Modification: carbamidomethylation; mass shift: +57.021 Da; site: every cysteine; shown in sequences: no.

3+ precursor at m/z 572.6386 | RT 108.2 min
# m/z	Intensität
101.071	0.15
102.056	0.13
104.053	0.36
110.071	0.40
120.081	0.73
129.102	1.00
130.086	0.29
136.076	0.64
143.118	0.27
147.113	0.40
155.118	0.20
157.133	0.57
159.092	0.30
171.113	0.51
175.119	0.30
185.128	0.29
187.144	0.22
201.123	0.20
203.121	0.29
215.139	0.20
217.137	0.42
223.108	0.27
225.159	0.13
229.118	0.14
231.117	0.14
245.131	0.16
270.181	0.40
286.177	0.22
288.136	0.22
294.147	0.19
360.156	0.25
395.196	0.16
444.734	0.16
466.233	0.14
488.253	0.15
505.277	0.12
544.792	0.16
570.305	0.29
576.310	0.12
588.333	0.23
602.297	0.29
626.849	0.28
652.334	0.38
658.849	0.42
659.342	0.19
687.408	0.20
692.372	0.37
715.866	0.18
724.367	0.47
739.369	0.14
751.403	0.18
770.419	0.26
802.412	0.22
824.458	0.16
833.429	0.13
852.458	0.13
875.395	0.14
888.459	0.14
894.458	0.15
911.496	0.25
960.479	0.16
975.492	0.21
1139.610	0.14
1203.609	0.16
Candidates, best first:
  AITLAIGDGANDVNMIK, good, 90%
PTMs: none | Formula: C73H126N20O25S | Theoretical neutral mass: 1714.8924 Da | Precursor mass error: +0.9 ppm | Bonds covered: 5 of 16 | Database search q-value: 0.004 | Protein: Phospholipid-transporting ATPase IC (Atp8b1, Q148W0) | Species: Mus musculus
Peaks accounted for: y1 = 147.113, y4 = 505.277, y7 = 833.429, y14^2 = 715.866, b2 = 185.128, b3 = 286.177, y1-H2O = 129.102, y1-NH3 = 130.086, y4-NH3 = 488.253, a2 = 157.133, immonium M = 104.053

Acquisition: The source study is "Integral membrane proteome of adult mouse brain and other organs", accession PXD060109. Organism of origin: Mus musculus. Experimental condition: genotype: wild type; material: intestine; extract: integral membrane fraction (carbonate-extracted); time: adult. The sample was digested using trypsin.